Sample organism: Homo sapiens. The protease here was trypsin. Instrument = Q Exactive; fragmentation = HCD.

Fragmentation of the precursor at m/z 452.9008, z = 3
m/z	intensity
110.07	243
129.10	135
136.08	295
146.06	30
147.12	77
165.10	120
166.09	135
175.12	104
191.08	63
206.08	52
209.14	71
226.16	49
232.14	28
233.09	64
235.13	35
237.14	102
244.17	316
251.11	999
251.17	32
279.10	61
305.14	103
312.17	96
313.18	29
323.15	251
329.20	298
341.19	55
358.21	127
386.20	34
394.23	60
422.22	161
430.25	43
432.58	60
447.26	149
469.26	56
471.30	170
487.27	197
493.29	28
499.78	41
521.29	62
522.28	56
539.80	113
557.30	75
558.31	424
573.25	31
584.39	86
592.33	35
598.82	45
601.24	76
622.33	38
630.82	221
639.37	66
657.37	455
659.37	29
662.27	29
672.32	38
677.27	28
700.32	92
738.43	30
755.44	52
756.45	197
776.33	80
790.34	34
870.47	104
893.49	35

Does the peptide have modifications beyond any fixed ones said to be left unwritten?
Nope.

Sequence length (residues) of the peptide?
Length: 13 residues.

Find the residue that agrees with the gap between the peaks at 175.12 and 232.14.
The interval measures 57.02 and matches glycine (G), residue mass 57.02.

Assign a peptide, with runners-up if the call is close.
DYGQHVVAGTPGR (very high)

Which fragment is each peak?
110.07 -> immonium H; 136.08 -> immonium Y; 165.10 -> y_3^2; 175.12 -> y_1; 232.14 -> y_2; 235.13 -> y_5-H2O^2; 237.14 -> int(HV); 251.11 -> a_2; 279.10 -> b_2; 312.17 -> y_3-NH3; 323.15 -> int(GQH); 329.20 -> y_3; 422.22 -> int(GQHV); 430.25 -> y_4; 447.26 -> y_9^2; 469.26 -> y_5-H2O; 487.27 -> y_5; 539.80 -> y_11^2; 558.31 -> y_6; 573.25 -> a_5; 601.24 -> b_5; 657.37 -> y_7; 672.32 -> a_6; 700.32 -> b_6; 756.45 -> y_8